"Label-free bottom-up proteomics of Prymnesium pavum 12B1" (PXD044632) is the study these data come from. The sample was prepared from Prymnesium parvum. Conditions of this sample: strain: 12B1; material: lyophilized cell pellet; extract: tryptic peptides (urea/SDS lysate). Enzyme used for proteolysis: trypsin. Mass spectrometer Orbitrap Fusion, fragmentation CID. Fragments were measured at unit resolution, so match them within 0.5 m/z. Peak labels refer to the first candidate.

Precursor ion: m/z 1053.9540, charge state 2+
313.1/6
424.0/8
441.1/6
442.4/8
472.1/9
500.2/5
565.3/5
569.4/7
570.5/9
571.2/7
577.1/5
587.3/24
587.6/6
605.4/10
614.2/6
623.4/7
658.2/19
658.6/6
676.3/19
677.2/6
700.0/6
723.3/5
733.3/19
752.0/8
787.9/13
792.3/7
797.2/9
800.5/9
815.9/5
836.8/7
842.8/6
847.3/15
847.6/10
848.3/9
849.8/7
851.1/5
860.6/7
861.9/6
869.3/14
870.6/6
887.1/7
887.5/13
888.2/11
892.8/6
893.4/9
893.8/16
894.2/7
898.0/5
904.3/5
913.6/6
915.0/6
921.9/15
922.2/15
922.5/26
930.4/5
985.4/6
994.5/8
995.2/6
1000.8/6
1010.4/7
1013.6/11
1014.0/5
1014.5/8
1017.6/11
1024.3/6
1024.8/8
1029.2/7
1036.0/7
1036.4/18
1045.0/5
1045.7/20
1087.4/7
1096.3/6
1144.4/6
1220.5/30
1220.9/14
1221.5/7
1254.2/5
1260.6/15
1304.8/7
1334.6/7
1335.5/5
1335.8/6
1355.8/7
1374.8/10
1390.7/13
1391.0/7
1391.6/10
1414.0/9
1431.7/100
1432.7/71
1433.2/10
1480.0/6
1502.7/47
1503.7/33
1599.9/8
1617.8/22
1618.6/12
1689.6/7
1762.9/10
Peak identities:
m/z 441.1: y3
m/z 570.5: y4
m/z 733.3: y5
m/z 847.6: y6
m/z 994.5: y7
m/z 1220.5: y9
m/z 1334.6: y10
m/z 1431.7: y11
m/z 1502.7: y12
m/z 752.0: y12^2
m/z 1617.8: y13
m/z 893.4: y15^2
m/z 922.2: y16^2
m/z 605.4: b6
m/z 676.3: b7
m/z 887.5: b9
m/z 1260.6: b12
m/z 1374.8: b13
m/z 800.5: y13-H2O^2
m/z 472.1: b5-H2O
m/z 587.3: b6-H2O
m/z 658.2: b7-H2O
m/z 1045.0: precursor-H2O^2
m/z 677.2: b7 13C
m/z 1335.5: y10 13C
m/z 1432.7: y11 13C
m/z 1503.7: y12 13C
m/z 1618.6: y13 13C
What it could be: {"YTGPADAPNPEFNYEYMK": "99%"}
Formula: C96H131N21O31S
Mass error: -5.0 ppm
Bonds covered: 12 of 17
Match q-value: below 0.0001
Observed mass: 2105.893 Da
Residues the ladder does not order: Y1-T2, P4-A5, P10-E11, Y16-K18